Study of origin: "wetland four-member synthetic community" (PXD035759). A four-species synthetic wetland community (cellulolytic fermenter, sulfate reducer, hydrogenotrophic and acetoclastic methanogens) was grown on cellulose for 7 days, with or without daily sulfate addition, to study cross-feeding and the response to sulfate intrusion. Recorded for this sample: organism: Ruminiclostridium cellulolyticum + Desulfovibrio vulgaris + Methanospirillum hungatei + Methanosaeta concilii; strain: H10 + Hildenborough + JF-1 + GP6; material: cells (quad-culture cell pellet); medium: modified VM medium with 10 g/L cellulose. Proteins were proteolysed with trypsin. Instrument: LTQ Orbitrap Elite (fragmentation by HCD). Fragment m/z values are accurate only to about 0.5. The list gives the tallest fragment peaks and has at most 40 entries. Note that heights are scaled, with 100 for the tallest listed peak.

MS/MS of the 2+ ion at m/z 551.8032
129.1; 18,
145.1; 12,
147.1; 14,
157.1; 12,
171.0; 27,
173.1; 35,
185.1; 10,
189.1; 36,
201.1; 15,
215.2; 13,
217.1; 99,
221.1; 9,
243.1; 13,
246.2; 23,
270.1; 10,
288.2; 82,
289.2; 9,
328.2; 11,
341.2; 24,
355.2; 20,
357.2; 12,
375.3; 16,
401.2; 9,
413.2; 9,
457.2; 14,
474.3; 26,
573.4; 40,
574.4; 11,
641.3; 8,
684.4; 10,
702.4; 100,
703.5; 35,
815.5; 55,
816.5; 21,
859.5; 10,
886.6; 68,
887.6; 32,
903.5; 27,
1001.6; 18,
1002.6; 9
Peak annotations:
147.1  y1
246.2  y2
375.3  y3
474.3  y4
573.4  y5
702.4  y6
815.5  y7
886.6  y8
1001.6  y9
217.1  b2
288.2  b3
401.2  b4
129.1  y1-H2O
357.2  y3-H2O
684.4  y6-H2O
270.1  b3-H2O
189.1  a2
574.4  y5 isotope
703.5  y6 isotope
816.5  y7 isotope
887.6  y8 isotope
1002.6  y9 isotope
Putative IDs: {"TDALEVVEVK": "99%"}
Mass error: +0.1 ppm; Matched intensity: 73%; Protein: Cellulosome anchoring protein cohesin region (Ccel_0733, B8I7V5); Residues: 132-141; Species: Ruminiclostridium cellulolyticum; Measured neutral mass: 1101.592 Da; Cleavage: one end was not made by the enzyme; Order taken from the database: none